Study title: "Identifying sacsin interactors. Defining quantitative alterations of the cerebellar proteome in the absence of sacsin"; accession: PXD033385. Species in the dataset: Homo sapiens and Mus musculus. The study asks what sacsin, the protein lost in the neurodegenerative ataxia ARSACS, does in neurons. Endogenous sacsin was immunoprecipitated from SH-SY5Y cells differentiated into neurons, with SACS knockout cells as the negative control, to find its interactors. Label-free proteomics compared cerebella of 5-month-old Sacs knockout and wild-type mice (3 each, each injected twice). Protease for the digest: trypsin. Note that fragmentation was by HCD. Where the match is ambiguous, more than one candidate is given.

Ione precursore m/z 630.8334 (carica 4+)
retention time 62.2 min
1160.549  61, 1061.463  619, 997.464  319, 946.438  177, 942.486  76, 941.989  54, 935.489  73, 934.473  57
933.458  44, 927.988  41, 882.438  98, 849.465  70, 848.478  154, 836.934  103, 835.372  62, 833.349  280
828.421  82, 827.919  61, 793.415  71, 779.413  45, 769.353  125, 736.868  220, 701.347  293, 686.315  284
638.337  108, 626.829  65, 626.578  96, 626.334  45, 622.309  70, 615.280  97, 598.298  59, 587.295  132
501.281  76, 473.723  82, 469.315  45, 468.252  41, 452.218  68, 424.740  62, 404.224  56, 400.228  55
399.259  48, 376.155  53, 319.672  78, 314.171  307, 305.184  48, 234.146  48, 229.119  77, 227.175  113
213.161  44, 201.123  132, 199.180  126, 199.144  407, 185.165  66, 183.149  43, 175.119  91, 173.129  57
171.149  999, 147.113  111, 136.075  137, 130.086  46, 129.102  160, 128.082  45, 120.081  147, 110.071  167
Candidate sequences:
* RRGIEFPMADLDALSPIHTPQR: 0.90
PTMs: none; Error: -0.9 ppm; Share of listed intensity explained: 29%; Bonds covered: 9 of 21; Protein match: TOM1-like protein 2 (Tom1l2, Q5SRX1); Taxon: Mus musculus; Order taken from the database: R1-D10, L11-D12, P16-I17, P20-Q21
Explained peaks:
110.071  Imm-H
120.081  Imm-F
175.119  y1
319.672  y5(2+)
400.228  y3
424.740  y7(2+)
468.252  y8(2+)
501.281  y4
587.295  b10(2+)
626.334  precursor-H2O(4+)
626.578  precursor-NH3(4+)
626.829  precursor-NH3(4+) M+1
638.337  y5
701.347  b12(2+)
736.868  b13(2+)
793.415  b14(2+)
827.919  b15-H2O(2+)
828.421  b15-NH3(2+)
836.934  b15(2+)
848.478  y7
935.489  y8
941.989  b17(2+)
942.486  b17(2+) M+1